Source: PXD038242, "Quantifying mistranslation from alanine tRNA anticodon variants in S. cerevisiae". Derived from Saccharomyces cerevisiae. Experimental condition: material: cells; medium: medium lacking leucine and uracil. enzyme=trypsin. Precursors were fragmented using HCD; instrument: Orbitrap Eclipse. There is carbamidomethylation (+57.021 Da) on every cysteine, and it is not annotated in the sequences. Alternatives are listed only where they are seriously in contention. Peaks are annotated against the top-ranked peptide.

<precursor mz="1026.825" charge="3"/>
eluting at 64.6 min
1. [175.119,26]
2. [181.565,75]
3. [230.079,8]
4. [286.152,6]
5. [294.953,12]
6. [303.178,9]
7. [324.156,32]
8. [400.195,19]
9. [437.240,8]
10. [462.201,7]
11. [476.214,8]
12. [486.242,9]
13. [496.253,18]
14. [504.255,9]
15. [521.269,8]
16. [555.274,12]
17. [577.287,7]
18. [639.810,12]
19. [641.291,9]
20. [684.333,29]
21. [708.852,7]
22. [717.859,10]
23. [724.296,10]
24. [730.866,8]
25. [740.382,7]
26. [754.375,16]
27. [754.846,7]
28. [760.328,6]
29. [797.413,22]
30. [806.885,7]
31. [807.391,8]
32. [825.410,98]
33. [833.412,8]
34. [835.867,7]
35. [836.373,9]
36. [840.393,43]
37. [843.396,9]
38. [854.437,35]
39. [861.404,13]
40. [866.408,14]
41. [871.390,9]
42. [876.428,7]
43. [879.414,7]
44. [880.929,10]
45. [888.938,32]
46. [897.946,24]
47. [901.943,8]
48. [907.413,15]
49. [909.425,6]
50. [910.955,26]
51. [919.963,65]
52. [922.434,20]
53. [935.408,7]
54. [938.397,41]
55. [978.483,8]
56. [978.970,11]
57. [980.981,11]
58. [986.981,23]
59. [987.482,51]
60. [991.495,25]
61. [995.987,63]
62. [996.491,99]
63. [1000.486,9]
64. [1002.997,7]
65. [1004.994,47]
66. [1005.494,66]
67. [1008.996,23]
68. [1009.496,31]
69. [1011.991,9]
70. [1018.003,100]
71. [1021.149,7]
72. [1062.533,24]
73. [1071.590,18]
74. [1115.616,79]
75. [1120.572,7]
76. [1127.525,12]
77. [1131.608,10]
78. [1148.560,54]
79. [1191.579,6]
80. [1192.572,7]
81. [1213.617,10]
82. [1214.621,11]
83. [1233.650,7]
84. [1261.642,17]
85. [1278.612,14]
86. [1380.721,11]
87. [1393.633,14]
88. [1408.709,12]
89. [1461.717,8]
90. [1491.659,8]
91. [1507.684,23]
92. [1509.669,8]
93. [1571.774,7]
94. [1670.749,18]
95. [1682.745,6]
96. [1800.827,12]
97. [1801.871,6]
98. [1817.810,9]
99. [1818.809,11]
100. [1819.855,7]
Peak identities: 175.119 -> y1 +R; 521.269 -> y5; 684.333 -> y6 +Y; 854.437 -> y7 +K[Acetyl]; 991.495 -> y8 +H; 496.253 -> y8++; 1062.533 -> y9 +A; 1191.579 -> y10 +E; 1278.612 -> y11 +S; 639.810 -> y11++; 1393.633 -> y12 +D; 1507.684 -> y13 +N; 1670.749 -> y14 +Y; 835.867 -> y14++; 1817.810 -> y15 +F; 1127.525 -> y19++; 286.152 -> b2 +[Acetyl]-SR; 641.291 -> b5 +PEE; 754.375 -> b6 +L; 825.410 -> b7 +A; 1148.560 -> b10 +PPE; 1261.642 -> b11 +I; 1408.709 -> b12 +F; 1571.774 -> b13 +Y; 797.413 -> a7; 1120.572 -> a10; 1233.650 -> a11; 1380.721 -> a12; 1021.149 -> prec-NH3+++; 324.156 -> internal PPE; 437.240 -> internal PPEI; 836.373 -> y14++ iso1; 1192.572 -> y10 iso1; 1818.809 -> y15 iso1
Sequence: [Acetyl]-SRPEELAPPEIFYNDSEAHK[Acetyl]YTGSTR
ID confidence: 99%
Competing matches: none close
Calculated mass: 3077.4367 Da; Intensity explained: 32%; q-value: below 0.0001; Neutral mass: 3077.453 Da; Order taken from the database: S1-R2, P3-E5, P8-E10, T22-T25